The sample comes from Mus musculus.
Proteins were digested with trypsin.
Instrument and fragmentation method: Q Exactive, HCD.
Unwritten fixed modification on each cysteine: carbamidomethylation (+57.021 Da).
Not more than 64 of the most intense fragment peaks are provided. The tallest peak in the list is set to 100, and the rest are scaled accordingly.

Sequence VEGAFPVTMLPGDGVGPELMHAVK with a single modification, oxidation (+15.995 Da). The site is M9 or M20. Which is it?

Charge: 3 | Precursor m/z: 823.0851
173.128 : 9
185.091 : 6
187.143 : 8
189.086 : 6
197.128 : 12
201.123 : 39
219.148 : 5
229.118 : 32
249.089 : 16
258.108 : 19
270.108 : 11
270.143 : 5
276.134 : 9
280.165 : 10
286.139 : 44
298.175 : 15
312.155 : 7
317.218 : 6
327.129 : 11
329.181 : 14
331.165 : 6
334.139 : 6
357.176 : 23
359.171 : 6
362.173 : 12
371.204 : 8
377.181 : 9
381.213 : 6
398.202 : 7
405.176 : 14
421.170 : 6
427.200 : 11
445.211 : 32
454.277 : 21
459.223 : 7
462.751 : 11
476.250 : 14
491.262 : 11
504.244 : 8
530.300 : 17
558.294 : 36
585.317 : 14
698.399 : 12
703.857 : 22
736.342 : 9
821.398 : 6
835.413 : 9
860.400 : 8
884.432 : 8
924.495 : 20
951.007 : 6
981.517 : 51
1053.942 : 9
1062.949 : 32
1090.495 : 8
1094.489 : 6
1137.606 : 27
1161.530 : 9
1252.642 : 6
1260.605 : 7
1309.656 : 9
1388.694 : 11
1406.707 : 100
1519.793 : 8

Take y9 at 981.517, y11 at 1137.606 and y14 at 1406.707: this evidence fits M9 and not M20. It sits on M9: VEGAFPVTM[+15.9949]LPGDGVGPELMHAVK.

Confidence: high
Interpreted peaks: [(197.128, "int. PV"), (201.123, "a2"), (229.118, "b2"), (249.089, "int. TM[+15.9949]"), (258.108, "int. EGA"), (270.108, "int. PGD"), (276.134, "int. GAF"), (280.165, "int. PVT-H2O"), (286.139, "b3"), (298.175, "int. PVT"), (317.218, "y3"), (327.129, "int. PGDG"), (329.181, "a4"), (357.176, "b4"), (362.173, "int. TM[+15.9949]L"), (405.176, "int. EGAF"), (445.211, "int. PVTM[+15.9949]"), (454.277, "y4"), (459.223, "int. TM[+15.9949]LP"), (462.751, "y8++"), (476.250, "a5"), (491.262, "y9++"), (504.244, "b5"), (558.294, "int. PVTM[+15.9949]L"), (585.317, "y5"), (698.399, "y6"), (703.857, "y14++"), (884.432, "y17++"), (924.495, "y8"), (981.517, "y9"), (1137.606, "y11"), (1252.642, "y12"), (1309.656, "y13"), (1388.694, "y14-H2O"), (1406.707, "y14"), (1519.793, "y15")]